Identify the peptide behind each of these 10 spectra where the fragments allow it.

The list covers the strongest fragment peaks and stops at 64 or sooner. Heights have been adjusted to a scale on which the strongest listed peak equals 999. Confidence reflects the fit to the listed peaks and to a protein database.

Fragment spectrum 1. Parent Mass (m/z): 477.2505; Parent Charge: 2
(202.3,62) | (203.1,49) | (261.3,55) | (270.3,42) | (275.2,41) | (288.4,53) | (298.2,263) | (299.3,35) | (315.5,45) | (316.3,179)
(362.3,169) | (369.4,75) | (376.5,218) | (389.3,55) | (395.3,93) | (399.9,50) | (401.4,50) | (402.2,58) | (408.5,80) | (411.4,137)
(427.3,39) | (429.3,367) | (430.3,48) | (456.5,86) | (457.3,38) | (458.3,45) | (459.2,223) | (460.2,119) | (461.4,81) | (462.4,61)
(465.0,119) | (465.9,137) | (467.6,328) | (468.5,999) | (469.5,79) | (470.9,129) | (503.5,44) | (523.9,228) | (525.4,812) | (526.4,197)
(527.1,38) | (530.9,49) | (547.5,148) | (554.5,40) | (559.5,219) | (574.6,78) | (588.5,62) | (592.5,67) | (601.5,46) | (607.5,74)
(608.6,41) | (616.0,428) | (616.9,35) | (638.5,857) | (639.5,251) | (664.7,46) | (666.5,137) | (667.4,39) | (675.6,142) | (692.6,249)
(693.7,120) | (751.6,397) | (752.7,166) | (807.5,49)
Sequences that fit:
#1 DSLLYSGAK (99%)
Mods: none
Formula: C42H68N10O15
Mass error: -0.1 ppm
Matched intensity: 53%
Precursor neutral mass: 952.486 Da
Residues whose order the peaks leave open: D1-S2, G7-A8
Peak labels: y3 at 275.2, b3-18 at 298.2, b3 at 316.3, y4 at 362.3, y7^2+ at 376.5, a4 at 401.4, b4 at 429.3, b4 13C at 430.3, p-18^2+ at 468.5, y5 at 525.4, y5 13C at 526.4, b5 at 592.5, y6 at 638.5, y6 13C at 639.5, y7 at 751.6, y7 13C at 752.7, b8 at 807.5

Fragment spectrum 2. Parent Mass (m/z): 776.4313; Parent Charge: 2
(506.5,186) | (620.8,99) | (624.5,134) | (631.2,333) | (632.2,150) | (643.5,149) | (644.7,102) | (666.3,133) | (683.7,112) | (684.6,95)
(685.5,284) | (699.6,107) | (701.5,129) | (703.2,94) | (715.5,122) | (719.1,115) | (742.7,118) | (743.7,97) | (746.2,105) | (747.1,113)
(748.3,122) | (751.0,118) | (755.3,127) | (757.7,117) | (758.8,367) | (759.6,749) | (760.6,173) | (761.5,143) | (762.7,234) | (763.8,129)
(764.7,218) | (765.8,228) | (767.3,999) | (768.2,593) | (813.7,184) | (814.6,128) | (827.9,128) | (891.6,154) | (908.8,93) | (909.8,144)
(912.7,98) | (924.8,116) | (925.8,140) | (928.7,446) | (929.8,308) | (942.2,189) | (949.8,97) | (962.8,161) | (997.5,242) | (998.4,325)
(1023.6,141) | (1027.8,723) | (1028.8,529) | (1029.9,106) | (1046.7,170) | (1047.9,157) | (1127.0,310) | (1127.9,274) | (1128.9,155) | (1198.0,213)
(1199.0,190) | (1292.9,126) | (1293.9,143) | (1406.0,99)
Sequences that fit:
#1 GPAEAVVDAVHFVLK (99%)
Mods: none
Formula: C72H114N18O20
Mass error: +1.5 ppm
Matched intensity: 40%
Precursor neutral mass: 1550.848 Da
Residues whose order the peaks leave open: G1-P2, A3-E4, F12-V13
Peak labels: y4 at 506.5, b7 at 624.5, y5 at 643.5, y13^2+ at 699.6, y6 at 742.7, p-18^2+ at 767.3, y7 at 813.7, b10-18 at 891.6, y8 at 928.7, y8 13C at 929.8, y9 at 1027.8, y9 13C at 1028.8, b11 at 1046.7, y10 at 1127.0, y10 13C at 1127.9, y11 at 1198.0, y11 13C at 1199.0, b13 at 1292.9, b14 at 1406.0

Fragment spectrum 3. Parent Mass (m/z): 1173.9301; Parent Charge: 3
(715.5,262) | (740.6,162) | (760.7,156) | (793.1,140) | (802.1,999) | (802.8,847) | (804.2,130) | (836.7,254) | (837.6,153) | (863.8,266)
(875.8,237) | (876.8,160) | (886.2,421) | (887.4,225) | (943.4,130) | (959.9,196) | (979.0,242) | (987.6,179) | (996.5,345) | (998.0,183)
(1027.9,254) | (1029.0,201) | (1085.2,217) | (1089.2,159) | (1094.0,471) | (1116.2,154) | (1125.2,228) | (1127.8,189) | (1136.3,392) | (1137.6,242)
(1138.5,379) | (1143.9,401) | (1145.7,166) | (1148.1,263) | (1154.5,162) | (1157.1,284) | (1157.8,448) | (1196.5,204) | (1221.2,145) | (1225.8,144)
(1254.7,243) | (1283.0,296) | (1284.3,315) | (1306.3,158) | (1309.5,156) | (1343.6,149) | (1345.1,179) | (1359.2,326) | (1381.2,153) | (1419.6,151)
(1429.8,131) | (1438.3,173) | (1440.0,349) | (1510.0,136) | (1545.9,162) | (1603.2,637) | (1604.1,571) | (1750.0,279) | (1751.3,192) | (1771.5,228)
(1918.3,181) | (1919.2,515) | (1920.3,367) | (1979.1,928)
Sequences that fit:
#1 QM[+15.9949]ISGLNPM[+15.9949]AIQLLEVFPPESTLDPAVYGTQK (60%)
#2 something else (40%)
Precursor neutral mass: 3518.768 Da
Peak labels: b7 at 760.7, y15^2+ at 802.1, y8 at 863.8, y16^2+ at 875.8, b16^2+ at 886.2, b17^2+ at 959.9, b9-17 at 987.6, y20-18^2+ at 1094.0, y25^2+ at 1381.2, b13 at 1429.8, y15 at 1603.2, y15 13C at 1604.1, y16 at 1750.0, b17 at 1918.3

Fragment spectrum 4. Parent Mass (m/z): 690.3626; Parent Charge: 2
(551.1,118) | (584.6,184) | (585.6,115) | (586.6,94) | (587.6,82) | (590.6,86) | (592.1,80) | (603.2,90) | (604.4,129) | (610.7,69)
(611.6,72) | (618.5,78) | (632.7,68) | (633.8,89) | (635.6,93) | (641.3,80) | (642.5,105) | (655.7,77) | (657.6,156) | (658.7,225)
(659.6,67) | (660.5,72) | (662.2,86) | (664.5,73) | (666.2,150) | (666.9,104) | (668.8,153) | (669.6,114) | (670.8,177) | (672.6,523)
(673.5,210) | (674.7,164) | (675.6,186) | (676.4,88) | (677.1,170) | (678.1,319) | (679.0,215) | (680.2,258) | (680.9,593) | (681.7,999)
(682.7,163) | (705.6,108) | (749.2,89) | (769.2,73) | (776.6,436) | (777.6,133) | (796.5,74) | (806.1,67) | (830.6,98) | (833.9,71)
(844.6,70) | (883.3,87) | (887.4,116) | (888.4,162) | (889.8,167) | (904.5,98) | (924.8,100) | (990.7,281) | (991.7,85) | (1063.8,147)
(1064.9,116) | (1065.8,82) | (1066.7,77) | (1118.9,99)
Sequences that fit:
#1 FNQTLADLSATAK (98%)
Mods: none
Formula: C60H98N16O21
Mass error: +1.0 ppm
Matched intensity: 30%
Precursor neutral mass: 1378.711 Da
Residues whose order the peaks leave open: F1-N2, L8-K13
Peak labels: y6 at 590.6, b5 at 604.4, b6-18 at 657.6, b6 at 675.6, b6 13C at 676.4, p-18^2+ at 681.7, y7 at 705.6, y8 at 776.6, y8 13C at 777.6, y9 at 889.8, y10 at 990.7, y10 13C at 991.7, y11 at 1118.9

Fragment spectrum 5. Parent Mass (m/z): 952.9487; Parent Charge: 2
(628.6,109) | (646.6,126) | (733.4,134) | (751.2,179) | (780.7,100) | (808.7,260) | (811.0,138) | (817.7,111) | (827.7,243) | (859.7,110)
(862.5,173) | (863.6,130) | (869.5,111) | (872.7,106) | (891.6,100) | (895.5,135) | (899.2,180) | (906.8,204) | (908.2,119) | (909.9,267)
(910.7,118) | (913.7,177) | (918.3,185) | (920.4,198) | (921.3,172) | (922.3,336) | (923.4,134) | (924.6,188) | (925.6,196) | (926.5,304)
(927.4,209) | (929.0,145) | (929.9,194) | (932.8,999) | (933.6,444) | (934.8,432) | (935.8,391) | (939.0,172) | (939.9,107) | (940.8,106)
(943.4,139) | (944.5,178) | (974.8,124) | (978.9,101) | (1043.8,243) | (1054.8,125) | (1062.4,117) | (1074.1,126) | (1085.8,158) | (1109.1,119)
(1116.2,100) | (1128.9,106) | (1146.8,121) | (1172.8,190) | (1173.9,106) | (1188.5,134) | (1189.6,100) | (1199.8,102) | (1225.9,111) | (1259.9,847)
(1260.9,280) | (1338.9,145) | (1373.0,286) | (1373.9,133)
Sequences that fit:
#1 SSDDKISESEFISGFTR (99%)
Mods: none
Formula: C81H125N21O32
Mass error: +1.5 ppm
Matched intensity: 25%
Precursor neutral mass: 1903.883 Da
Residues whose order the peaks leave open: S1-D3, S9-E10, F11-I12, S13-R17
Peak labels: b6-18 at 628.6, b6 at 646.6, y13^2+ at 751.2, y14^2+ at 808.7, y7 at 827.7, y9 at 1043.8, y10 at 1172.8, y10 13C at 1173.9, y11 at 1259.9, y11 13C at 1260.9, b12 at 1338.9, y12 at 1373.0, y12 13C at 1373.9

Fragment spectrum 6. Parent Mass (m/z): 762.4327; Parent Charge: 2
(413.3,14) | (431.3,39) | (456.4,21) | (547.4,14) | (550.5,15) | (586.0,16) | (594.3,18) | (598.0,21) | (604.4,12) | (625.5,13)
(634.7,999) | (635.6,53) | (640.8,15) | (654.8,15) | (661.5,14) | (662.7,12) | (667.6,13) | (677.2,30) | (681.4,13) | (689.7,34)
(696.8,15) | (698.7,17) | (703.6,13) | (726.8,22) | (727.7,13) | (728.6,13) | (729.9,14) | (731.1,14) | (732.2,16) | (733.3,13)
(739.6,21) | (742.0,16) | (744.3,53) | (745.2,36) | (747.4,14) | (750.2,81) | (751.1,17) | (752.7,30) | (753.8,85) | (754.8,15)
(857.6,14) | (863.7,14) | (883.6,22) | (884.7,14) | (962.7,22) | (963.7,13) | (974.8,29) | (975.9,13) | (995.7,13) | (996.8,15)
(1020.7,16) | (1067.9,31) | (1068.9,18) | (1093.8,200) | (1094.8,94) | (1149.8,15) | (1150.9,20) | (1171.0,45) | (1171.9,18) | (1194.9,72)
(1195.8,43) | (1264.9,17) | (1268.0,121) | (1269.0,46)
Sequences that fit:
#1 AGQPPPLTIVFVER (90%)
Mods: none
Formula: C71H114N18O19
Mass error: +0.1 ppm
Matched intensity: 56%
Precursor neutral mass: 1522.851 Da
Residues whose order the peaks leave open: A1-Q3, P5-V10, F11-R14
Peak labels: y11^2+ at 634.7, y12-18^2+ at 689.7, p-18^2+ at 753.8, b10 at 974.8, b10 13C at 975.9, a11 at 1093.8, y10 at 1171.0, y10 13C at 1171.9, y11 at 1268.0, y11 13C at 1269.0

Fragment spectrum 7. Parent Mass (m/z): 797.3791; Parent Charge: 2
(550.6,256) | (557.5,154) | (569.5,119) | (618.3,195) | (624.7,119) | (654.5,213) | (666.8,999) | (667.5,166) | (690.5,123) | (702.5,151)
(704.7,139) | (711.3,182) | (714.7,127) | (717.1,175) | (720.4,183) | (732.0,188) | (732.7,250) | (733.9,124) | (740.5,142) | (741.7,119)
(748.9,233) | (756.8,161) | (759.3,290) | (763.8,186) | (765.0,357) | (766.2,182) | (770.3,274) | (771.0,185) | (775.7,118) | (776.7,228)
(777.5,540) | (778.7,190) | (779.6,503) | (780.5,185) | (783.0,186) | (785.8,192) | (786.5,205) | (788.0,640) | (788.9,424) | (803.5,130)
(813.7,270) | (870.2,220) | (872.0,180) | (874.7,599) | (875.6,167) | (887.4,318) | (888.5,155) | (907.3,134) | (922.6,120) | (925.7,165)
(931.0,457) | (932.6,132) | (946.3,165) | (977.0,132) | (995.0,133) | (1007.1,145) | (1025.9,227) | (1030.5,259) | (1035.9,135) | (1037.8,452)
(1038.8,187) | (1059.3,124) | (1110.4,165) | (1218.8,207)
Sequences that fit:
#1 DEAQLYAANELSNR (90%)
Mods: none
Formula: C66H104N20O26
Mass error: +0.4 ppm
Matched intensity: 22%
Precursor neutral mass: 1592.744 Da
Residues whose order the peaks leave open: D1-L5, N9-L11, S12-R14
Peak labels: b5 at 557.5, b6-18 at 702.5, b6 at 720.4, y6 at 732.7, y6 13C at 733.9, p-18^2+ at 788.0, y7 at 803.5, y8 at 874.7, y8 13C at 875.6, y9 at 1037.8, y9 13C at 1038.8, b11 at 1218.8

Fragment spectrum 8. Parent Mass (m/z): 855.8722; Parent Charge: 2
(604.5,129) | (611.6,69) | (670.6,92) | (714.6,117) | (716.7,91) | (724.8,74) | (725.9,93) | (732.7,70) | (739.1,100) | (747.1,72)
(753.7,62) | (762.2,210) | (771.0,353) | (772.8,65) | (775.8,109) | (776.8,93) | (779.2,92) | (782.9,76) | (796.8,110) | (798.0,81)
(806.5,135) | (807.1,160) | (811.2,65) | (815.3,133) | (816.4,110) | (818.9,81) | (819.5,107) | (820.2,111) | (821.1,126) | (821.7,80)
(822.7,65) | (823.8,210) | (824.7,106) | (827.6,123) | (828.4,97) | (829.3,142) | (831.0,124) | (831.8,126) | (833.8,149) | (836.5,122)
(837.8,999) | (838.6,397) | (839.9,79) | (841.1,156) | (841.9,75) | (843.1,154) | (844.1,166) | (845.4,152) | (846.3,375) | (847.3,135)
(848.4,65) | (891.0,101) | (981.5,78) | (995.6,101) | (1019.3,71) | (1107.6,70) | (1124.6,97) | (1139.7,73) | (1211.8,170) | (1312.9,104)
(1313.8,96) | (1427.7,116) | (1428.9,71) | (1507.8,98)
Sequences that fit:
#1 VALDTSEM[+15.9949]EDDDGIGK (99%)
Mods: oxidation on M8
Formula: C68H111N17O32S
Mass error: -0.2 ppm
Matched intensity: 20%
Precursor neutral mass: 1709.730 Da
Residues whose order the peaks leave open: M8-D10, D11-I14, G15-K16
Peak labels: y6 at 604.5, y13^2+ at 714.6, b7 at 716.7, y14^2+ at 771.0, y15^2+ at 806.5, y9 at 995.6, y10 at 1124.6, y11 at 1211.8, y12 at 1312.9, y12 13C at 1313.8, y13 at 1427.7, y13 13C at 1428.9, b14 at 1507.8

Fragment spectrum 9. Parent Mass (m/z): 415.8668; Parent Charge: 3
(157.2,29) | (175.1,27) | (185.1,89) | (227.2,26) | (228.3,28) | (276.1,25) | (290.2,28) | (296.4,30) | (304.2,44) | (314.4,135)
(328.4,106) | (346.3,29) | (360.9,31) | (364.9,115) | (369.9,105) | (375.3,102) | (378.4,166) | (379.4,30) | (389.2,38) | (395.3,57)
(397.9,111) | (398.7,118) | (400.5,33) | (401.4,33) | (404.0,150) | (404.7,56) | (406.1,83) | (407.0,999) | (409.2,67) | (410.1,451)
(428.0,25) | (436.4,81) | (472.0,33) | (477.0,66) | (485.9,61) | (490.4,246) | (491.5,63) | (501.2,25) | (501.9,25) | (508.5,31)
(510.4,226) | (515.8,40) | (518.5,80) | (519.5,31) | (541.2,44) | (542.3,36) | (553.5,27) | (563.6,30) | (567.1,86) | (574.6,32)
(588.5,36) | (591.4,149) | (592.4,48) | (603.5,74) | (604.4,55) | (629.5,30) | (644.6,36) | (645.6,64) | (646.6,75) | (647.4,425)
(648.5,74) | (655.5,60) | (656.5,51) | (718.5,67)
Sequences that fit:
#1 FQHELTDAER (99%)
Mods: none
Formula: C53H80N16O19
Mass error: +0.0 ppm
Matched intensity: 25%
Precursor neutral mass: 1244.579 Da
Residues whose order the peaks leave open: F1-Q2, H3-L5, E9-R10
Peak labels: b2 at 276.1, y2 at 304.2, b5^2+ at 328.4, b6-18^2+ at 369.9, y3 at 375.3, p-18^3+ at 410.1, b7^2+ at 436.4, y4 at 490.4, y4 13C at 491.5, y5 at 591.4, y5 13C at 592.4, b5 at 655.5

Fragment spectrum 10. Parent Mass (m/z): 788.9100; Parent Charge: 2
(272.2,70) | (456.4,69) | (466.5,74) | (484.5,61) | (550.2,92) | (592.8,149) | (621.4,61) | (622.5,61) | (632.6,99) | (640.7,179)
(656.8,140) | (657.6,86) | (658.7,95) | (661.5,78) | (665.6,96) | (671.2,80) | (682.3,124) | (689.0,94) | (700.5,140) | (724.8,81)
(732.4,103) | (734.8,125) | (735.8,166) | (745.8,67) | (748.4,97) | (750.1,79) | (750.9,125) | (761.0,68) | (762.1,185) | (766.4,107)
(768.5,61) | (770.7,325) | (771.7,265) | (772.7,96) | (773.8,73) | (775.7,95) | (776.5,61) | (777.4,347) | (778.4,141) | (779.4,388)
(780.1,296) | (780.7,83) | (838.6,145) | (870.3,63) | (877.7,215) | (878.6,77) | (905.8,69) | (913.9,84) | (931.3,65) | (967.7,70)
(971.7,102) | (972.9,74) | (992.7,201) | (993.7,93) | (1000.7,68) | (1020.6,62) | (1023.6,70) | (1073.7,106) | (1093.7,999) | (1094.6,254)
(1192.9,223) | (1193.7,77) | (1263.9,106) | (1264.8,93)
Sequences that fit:
#1 LSLAVTDGDLDAATSK (99%)
Mods: none
Formula: C66H113N17O27
Mass error: +4.0 ppm
Matched intensity: 37%
Precursor neutral mass: 1575.805 Da
Residues whose order the peaks leave open: L1-L3, G8-K16
Peak labels: b5-18 at 466.5, b5 at 484.5, y13^2+ at 632.6, b7 at 700.5, p-18^2+ at 779.4, y9 at 877.7, y9 13C at 878.6, b10-18 at 967.7, y10 at 992.7, y10 13C at 993.7, y11 at 1093.7, y11 13C at 1094.6, y12 at 1192.9, y12 13C at 1193.7, y13 at 1263.9, y13 13C at 1264.8

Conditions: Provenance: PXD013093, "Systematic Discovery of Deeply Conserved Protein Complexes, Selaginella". Organism of origin: Selaginella moellendorffii. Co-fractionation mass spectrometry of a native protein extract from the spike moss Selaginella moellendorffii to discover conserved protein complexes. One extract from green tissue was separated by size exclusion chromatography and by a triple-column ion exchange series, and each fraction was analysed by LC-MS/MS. enzyme=trypsin. Tandem mass spectra were obtained on Orbitrap Fusion Lumos. MS2 resolution: low (0.5 m/z tolerance).